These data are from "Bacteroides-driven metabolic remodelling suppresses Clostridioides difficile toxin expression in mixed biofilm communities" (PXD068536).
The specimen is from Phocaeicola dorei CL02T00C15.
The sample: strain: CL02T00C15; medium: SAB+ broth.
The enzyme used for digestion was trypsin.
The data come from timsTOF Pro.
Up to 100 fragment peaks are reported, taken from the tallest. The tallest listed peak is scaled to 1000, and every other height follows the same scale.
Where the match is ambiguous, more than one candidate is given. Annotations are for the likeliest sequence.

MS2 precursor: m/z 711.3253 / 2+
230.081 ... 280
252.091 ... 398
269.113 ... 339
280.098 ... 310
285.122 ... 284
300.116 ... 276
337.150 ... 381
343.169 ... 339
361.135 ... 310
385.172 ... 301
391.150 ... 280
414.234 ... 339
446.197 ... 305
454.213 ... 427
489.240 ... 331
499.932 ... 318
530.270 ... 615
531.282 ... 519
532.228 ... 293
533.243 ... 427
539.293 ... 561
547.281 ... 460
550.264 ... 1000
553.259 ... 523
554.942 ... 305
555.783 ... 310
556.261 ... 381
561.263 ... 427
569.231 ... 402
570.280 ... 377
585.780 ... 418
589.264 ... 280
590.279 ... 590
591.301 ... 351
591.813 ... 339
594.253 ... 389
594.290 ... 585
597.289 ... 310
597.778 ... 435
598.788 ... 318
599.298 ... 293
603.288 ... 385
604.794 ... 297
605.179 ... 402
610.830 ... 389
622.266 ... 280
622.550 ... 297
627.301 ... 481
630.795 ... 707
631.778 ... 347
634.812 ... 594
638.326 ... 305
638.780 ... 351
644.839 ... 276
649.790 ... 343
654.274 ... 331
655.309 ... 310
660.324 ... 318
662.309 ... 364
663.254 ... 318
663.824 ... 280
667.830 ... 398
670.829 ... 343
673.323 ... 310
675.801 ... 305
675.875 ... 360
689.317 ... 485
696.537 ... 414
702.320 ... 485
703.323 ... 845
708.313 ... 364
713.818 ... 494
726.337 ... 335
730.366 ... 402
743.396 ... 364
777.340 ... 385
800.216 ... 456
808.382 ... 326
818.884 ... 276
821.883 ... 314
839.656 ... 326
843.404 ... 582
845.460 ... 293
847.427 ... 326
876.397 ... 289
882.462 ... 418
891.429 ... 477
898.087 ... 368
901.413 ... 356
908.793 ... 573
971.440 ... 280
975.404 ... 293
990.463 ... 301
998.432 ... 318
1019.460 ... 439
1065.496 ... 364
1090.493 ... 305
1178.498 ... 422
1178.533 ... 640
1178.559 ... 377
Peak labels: [(662.31, "y5"), (777.34, "y6"), (1019.46, "y8"), (1090.49, "y9"), (532.23, "b5"), (385.17, "b4-H2O"), (627.30, "b6-H2O"), (702.32, "prec-H2O++")]
Top candidate: ETTAELDETEQR [90%]
Modifications: none; Elemental formula: C56H92N16O27; Theoretical neutral mass: 1420.6318 Da; Intensity explained: 8%; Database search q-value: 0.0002; Measured neutral mass: 1420.636 Da; Order taken from the database: E1-T3, E8-R12